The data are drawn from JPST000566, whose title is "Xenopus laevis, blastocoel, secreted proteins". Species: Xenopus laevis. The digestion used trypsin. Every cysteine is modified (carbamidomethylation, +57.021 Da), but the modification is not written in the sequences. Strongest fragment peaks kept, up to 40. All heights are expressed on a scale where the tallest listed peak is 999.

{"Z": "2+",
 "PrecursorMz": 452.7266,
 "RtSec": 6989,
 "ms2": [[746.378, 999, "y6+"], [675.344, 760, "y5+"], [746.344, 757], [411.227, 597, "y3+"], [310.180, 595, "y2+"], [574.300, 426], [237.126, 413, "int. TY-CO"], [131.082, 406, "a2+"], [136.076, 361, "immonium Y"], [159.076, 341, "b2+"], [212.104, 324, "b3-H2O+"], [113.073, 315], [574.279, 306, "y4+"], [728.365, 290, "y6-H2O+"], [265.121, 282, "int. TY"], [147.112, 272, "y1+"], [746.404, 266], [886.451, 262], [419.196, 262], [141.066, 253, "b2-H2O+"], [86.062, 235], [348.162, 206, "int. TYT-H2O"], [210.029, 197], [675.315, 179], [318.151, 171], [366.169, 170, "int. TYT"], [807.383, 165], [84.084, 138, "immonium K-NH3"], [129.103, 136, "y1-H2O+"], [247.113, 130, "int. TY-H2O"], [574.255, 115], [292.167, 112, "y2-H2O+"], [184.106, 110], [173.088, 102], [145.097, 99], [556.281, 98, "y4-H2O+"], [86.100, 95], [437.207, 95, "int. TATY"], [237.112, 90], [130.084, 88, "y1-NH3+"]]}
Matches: {"GTATYTYK": 0.99}
Modified residues: none
Chemical formula: C41H61N9O14
Intensity explained: 66%
Backbone bonds with an ion: 6 of 7
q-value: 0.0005
Species: Xenopus laevis
Neutral mass: 903.439 Da